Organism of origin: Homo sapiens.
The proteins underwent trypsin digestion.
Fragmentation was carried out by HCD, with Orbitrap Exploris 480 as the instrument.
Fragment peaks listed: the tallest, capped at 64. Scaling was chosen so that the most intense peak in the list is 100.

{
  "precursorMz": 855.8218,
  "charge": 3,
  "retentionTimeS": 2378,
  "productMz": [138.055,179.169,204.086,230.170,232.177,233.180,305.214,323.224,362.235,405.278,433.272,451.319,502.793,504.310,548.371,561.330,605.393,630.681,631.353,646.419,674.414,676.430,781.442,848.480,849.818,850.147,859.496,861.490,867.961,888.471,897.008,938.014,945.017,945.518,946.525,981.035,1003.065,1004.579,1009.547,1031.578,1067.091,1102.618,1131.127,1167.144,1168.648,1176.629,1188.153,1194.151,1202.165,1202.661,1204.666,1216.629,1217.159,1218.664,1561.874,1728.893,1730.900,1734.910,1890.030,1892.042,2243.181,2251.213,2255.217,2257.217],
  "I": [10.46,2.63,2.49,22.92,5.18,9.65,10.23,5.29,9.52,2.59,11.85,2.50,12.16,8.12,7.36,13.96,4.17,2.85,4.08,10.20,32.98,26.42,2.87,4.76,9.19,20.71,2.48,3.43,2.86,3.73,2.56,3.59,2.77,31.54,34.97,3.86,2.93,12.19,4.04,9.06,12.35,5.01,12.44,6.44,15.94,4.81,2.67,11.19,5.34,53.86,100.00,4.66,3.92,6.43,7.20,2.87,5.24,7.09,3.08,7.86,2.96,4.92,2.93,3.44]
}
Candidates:
#1 (tmtpro)-GAAGLP(ox)GP(ox)K(tmtpro)GDRGDAGPK(tmtpro) [75%]
Neutral mass: 2564.444 Da
Annotation: 451.319 y1, 548.371 y2, 605.393 y3, 676.430 y4, 848.480 y6, 1004.579 y7, 502.793 y7++, 1176.629 y9, 861.490 y11++, 1892.042 y13, 946.525 y13++, 1003.065 y14++, 1031.578 y15++, 1067.091 y16++, 1102.618 y17++, 362.235 b1, 433.272 b2, 504.310 b3, 561.330 b4, 674.414 b5, 1561.874 b11, 781.442 b11++, 859.496 b12++, 1890.030 b14, 945.518 b14++, 981.035 b15++, 1009.547 b16++, 938.014 y13-NH3++, 405.278 a2, 646.419 a5, 849.818 precursor-H2O+++, 850.147 precursor-NH3+++, 888.471 internal-P(ox)GP(ox)K(tmtpro)GD, 305.214 whole tag